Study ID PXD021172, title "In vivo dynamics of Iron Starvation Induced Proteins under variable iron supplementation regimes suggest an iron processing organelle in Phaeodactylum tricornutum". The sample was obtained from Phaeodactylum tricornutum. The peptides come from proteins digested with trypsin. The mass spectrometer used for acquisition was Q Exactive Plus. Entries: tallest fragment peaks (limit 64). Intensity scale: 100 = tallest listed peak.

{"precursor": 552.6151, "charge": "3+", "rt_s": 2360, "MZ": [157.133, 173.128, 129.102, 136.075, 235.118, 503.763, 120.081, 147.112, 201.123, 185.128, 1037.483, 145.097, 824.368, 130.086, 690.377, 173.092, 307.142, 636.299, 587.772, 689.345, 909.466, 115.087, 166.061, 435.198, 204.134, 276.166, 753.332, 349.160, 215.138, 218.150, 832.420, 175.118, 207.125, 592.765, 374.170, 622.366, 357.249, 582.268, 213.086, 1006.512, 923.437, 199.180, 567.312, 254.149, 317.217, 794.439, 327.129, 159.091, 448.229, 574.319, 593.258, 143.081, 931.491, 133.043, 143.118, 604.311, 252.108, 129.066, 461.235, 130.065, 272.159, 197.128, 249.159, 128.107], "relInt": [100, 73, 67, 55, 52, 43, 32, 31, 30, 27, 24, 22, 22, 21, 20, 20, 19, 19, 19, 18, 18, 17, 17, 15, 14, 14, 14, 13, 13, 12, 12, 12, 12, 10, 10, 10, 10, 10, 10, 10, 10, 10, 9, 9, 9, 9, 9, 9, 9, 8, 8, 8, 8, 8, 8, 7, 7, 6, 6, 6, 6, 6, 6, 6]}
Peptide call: ALSIPHNVAGNFGAC[Carbamidomethyl]K - firm
Formula: C72H114N22O21S | Calculated monoisotopic mass: 1654.8250 Da | Error: -0.9 ppm | Matched intensity: 41% | Backbone bonds with an ion: 12 of 15 | From protein: Small ribosomal subunit protein uS5c (rps5, A0T0J5) | Measured neutral mass: 1654.823 Da | Stretches of unproven order: A1-L2, G10-N11, G13-A14
Assigned peaks: 120.081 (imm. F); 129.102 (y1-H2O); 130.086 (y1-NH3); 133.043 (imm. C(cam)); 147.112 (y1); 157.133 (a2); 185.128 (b2); 254.149 (b3-H2O); 272.159 (b3); 307.142 (y2); 349.160 (internal PHN); 435.198 (y4); 448.229 (internal PHNV); 582.268 (y5); 587.772 (y11 2+); 636.299 (y12 2+); 753.332 (y7); 824.368 (y8); 923.437 (y9); 1037.483 (y10)
Probable second peptide in the scan: VPDNLSYLGK, charge 2, m/z 553.30; its peaks: 197.128 (b2); 204.134 (y2); 317.217 (y3); 567.312 (y5); 794.439 (y7); 909.466 (y8); 1006.512 (y9)